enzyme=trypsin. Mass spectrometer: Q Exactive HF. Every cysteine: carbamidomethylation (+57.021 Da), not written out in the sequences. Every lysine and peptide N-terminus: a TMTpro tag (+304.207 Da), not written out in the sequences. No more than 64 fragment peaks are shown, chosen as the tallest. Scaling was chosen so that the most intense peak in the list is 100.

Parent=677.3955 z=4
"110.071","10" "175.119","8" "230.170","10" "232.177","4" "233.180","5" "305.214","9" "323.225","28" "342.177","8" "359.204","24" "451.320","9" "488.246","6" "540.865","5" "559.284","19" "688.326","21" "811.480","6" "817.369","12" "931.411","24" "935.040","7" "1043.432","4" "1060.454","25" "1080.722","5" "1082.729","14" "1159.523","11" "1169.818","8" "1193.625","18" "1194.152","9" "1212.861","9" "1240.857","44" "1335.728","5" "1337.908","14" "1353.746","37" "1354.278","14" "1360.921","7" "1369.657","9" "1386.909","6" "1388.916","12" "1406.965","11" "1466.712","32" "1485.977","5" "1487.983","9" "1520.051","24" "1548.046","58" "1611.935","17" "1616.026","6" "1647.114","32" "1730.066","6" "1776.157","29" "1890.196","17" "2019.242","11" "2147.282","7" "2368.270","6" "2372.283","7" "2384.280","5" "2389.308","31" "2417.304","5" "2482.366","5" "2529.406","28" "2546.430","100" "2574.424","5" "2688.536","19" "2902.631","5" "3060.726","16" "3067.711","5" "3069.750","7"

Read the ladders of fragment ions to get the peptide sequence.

With a charge of 4+, the precursor at m/z 677.3955 amounts to 2705.553 Da as a neutral molecule.

y ladder (C-terminus first), start = water + proton (19.018):
y1 175.119: +156.101 = R
y3 359.204: +184.085 = a gap (could be P + S, in either order)
y4 488.246: +129.042 = E
y5 559.284: +71.038 = A
y6 688.326: +129.042 = E
y7 817.369: +129.043 = E
y8 931.411: +114.042 = N
y9 1060.454: +129.043 = E
y10 1159.523: +99.069 = V
y12 1369.657: +210.134 = a gap (could be L/I + P, in either order)
y13 1466.712: +97.055 = P
Last y ion to whole peptide (MH+): 1239.85 = residues not identified by this step

Here is the b series, read from the N-terminus and starting from a proton (1.007):
b2 1169.818: +1168.811 = tentatively K(+304.21) + K(+304.21), after taking off the terminal +304.21
b3 1240.857: +71.039 = A
b4 1337.908: +97.051 = P
b6 1548.046: +210.138 = a gap (could be L/I + P, in either order)
b7 1647.114: +99.068 = V
b8 1776.157: +129.043 = E
b9 1890.196: +114.039 = N
b10 2019.242: +129.046 = E

Together the steps give <gap 1168.811>AP<gap 210.138>VENEEAE<gap 184.085>R, with each open stretch written as its mass.

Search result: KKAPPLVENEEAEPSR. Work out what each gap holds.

1168.811 Da is [TMTpro]-K[TMTpro]K[TMTpro], whose residues add up to 1168.811.
210.138 Da is PL, whose residues add up to 210.137.
184.085 Da is PS, whose residues add up to 184.085.
Whole peptide: calculated 2705.553 Da, measured 2705.553.

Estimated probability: 0.99
Peak annotations:
* 175.119 = y1
* 305.214 = intact tag
* 342.177 = y3-NH3
* 359.204 = y3
* 488.246 = y4
* 559.284 = y5
* 688.326 = y6
* 817.369 = y7
* 931.411 = y8
* 1043.432 = y9-NH3
* 1060.454 = y9
* 1159.523 = y10
* 1169.818 = b2
* 1212.861 = a3
* 1240.857 = b3
* 1337.908 = b4
* 1369.657 = y12
* 1466.712 = y13
* 1520.051 = a6
* 1548.046 = b6
* 1647.114 = b7
* 1776.157 = b8
* 1890.196 = b9
* 2019.242 = b10